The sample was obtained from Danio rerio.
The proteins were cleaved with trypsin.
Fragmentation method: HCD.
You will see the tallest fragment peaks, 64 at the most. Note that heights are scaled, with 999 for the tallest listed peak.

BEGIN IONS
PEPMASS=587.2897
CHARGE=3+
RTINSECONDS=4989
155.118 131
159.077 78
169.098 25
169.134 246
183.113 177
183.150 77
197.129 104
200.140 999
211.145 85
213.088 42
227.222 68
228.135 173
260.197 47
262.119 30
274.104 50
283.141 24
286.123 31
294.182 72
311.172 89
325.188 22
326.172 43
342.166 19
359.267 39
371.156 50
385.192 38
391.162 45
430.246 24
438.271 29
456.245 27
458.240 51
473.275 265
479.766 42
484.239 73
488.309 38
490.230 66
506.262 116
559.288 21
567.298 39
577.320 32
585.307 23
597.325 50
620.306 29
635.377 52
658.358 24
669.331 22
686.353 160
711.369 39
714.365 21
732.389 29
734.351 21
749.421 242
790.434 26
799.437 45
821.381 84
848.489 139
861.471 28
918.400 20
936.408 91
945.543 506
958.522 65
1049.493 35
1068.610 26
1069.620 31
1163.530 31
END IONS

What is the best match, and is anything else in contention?
1) SADPLINLDSNNPDFK: 99%

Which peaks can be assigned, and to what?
{"294.182": "y2", "506.262": "y4", "620.306": "y5", "734.351": "y6", "821.381": "y7", "936.408": "y8", "1049.493": "y9", "1163.530": "y10", "159.077": "b2", "274.104": "b3", "371.156": "b4", "484.239": "b5", "597.325": "b6", "711.369": "b7", "918.400": "y8-H2O", "686.353": "y12-H2O++", "456.245": "a5"}
Probable second peptide in the scan: NLPVNFEVLK, 2+, precursor 586.84. Ions: b2 228.135, y2 260.197, b3 325.188, y3 359.267, y4 488.309, y5 635.377, y6 749.421, y7 848.489, y8 945.543